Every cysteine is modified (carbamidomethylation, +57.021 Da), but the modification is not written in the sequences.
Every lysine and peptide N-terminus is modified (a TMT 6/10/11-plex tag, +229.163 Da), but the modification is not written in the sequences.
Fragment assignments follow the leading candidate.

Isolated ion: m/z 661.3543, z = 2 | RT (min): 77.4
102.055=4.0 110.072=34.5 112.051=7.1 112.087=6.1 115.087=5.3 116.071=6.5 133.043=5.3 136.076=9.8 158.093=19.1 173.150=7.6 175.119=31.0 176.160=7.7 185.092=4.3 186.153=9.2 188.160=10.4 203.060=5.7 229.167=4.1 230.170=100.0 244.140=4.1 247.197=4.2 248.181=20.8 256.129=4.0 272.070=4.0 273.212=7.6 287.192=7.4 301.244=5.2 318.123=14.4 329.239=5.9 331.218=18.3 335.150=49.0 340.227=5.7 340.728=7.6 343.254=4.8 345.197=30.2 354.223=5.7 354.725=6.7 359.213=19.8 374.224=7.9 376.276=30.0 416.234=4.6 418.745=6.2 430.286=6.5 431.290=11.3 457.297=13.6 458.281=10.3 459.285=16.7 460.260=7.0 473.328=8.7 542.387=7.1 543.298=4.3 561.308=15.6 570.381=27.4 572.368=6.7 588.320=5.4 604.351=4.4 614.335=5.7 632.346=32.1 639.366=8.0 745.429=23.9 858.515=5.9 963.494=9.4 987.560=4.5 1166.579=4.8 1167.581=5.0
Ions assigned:
y1 175.119
y2 335.150
y8 963.494
b1 359.213
b2 460.260
b3 561.308
b4 632.346
b5 745.429
b6 858.515
b7 987.560
y1-NH3 158.093
y2-NH3 318.123
b3-H2O 543.298
b4-H2O 614.335
a1 331.218
a4 604.351
E immonium 102.055
R-NH3 immonium 112.087
C(cam) immonium 133.043
tag ion 230.170
Interpretation: ETTALLECR - confident
Mods: only the fixed ones
Elemental formula: C52[13C]4H97N14[15N]O19S
Explained intensity: 48%
Bonds covered: 8 of 8
Protein: Small ribosomal subunit protein uS2c (rps2, Q4G3A3)
Residues: 169-177
Organism: Emiliania huxleyi
Neutral mass: 1320.694 Da
Order not fixed by the main ion series: none

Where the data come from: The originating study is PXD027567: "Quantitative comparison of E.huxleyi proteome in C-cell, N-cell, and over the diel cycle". The sample derives from Emiliania huxleyi. enzyme=trypsin. Which instrument and fragmentation? Q Exactive HF and HCD.